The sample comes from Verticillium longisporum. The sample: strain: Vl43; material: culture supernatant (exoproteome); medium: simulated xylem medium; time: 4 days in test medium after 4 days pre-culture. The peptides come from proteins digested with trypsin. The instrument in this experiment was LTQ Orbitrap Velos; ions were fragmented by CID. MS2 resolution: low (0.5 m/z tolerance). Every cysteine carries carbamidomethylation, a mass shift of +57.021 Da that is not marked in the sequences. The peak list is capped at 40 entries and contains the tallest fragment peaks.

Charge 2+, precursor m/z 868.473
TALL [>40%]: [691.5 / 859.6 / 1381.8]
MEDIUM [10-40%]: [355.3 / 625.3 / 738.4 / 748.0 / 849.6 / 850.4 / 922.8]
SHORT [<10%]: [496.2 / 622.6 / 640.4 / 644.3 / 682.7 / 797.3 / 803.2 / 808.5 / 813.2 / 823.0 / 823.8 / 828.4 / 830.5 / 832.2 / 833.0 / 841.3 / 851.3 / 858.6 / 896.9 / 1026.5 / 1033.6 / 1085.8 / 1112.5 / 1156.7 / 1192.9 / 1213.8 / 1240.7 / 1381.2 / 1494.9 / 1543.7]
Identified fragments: 1381.8 = y_12, 859.6 = prec-18(2+), 691.5 = y_12(2+), 748.0 = y_13(2+), 738.4 = y_6, 922.8 = y_8, 355.3 = b_3, 625.3 = y_5, 1494.9 = y_13, 496.2 = y_4, 797.3 = b_7-17, 1085.8 = y_9, 1213.8 = y_10, 1240.7 = b_11, 1543.7 = b_14-18
Best hit: QIIPAQYAILESAYR, 0.99
Theoretical neutral mass: 1734.9305 Da; Intensity explained: 68%; Bonds covered: 8 of 14; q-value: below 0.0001; Order not shown by the fragments: Q1-I2, P4-A5, A8-I9, S12-R15